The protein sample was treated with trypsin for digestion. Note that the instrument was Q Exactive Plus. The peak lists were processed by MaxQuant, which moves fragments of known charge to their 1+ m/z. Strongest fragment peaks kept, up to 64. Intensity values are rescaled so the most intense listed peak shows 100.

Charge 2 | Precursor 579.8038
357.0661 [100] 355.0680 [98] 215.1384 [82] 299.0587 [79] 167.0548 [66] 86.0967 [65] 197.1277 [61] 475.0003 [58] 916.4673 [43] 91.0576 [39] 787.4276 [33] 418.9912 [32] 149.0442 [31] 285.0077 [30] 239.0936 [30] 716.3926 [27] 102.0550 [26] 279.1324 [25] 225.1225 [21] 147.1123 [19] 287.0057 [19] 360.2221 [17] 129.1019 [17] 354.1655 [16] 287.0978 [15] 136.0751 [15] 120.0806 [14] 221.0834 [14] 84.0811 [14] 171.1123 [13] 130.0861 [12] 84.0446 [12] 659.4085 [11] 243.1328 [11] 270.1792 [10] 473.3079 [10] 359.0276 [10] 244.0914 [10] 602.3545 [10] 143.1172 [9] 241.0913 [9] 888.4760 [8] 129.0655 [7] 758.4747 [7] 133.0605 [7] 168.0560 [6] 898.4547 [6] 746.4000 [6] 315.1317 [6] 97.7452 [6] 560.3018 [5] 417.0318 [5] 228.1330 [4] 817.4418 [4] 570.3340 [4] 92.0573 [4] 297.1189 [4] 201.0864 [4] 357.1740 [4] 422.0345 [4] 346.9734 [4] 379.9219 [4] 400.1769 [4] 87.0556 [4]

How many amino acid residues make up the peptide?
The peptide has 10 residues.

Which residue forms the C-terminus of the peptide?
K, lysine.

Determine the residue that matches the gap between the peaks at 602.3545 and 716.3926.
The observed gap, 114.0381, agrees with the residue mass of asparagine (N), 114.0429.

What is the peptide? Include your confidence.
* EIEANELNVK | very strong, 99%

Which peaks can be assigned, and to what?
{"84.04": "E-H2O immonium", "84.08": "K-NH3 immonium", "86.10": "L/I immonium", "87.06": "N immonium", "102.06": "a1", "129.10": "y1-H2O", "130.09": "y1-NH3", "147.11": "y1", "215.14": "a2", "225.12": "b2-H2O", "243.13": "b2", "354.17": "b3-H2O", "357.17": "int. NEL", "360.22": "y3", "473.31": "y4", "602.35": "y5", "716.39": "y6", "787.43": "y7", "898.45": "y8-H2O", "916.47": "y8"}